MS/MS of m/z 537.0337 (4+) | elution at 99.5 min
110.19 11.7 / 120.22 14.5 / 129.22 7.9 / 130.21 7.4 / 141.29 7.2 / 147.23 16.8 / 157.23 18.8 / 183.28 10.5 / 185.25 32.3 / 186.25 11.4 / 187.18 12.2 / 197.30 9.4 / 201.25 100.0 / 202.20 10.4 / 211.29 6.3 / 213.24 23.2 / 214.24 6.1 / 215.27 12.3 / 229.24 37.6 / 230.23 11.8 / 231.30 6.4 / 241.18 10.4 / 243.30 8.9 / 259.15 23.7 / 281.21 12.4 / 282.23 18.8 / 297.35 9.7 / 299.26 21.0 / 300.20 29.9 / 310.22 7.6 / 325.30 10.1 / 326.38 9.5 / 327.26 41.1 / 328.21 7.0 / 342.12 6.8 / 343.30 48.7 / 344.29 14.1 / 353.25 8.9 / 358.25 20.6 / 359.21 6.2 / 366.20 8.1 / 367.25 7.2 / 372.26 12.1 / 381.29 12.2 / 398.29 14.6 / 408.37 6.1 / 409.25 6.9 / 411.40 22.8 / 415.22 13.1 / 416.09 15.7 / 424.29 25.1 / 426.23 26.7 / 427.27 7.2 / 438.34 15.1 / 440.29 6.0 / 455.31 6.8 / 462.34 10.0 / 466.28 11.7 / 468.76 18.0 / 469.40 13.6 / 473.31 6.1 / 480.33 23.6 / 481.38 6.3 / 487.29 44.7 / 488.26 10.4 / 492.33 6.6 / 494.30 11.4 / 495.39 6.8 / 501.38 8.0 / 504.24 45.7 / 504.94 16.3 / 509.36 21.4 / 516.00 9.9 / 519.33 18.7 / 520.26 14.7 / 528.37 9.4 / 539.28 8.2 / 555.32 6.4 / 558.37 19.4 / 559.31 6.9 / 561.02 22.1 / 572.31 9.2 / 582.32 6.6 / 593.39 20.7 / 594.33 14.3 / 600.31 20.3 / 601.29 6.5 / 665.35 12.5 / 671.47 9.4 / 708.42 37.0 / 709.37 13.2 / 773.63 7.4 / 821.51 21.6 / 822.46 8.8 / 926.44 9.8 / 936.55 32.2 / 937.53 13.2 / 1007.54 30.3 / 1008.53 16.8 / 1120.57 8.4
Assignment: DLEEIPDNVIADLDIHPVK, secure, 99%
Precursor error: +2.6 ppm | Intensity explained: 47% | Bonds covered: 13 of 18 | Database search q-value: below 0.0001 | Order not shown by the fragments: D1-L2, P6-N8, V9-I10, P17-V18
Labelled peaks:
147.23 y1
343.30 y3
480.33 y4
593.39 y5
297.35 y5^2+
708.42 y6
821.51 y7
411.40 y7^2+
936.55 y8
468.76 y8^2+
1007.54 y9
773.63 y14^2+
229.24 b2
358.25 b3
487.29 b4
600.31 b5
926.44 b8
129.22 y1-H2O
325.30 y3-H2O
462.34 y4-H2O
582.32 b5-H2O
201.25 a2
572.31 a5
504.24 y9^2+ or b9-H2O^2+
561.02 y10^2+ or b10-H2O^2+
1120.57 y10 or b10-H2O
110.19 immonium H
359.21 b3 isotope
481.38 y4 isotope
488.26 b4 isotope
601.29 b5 isotope
709.37 y6 isotope
822.46 y7 isotope
937.53 y8 isotope
1008.53 y9 isotope

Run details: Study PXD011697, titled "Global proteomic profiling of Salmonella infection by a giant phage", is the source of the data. The analysed material came from Salmonella phage SPN3US. Sample conditions: material: cells; medium: M9CA medium with glucose. The peptides result from digestion with trypsin. Spectrometer: Orbitrap Fusion Lumos. Fragment m/z values are accurate only to about 0.5.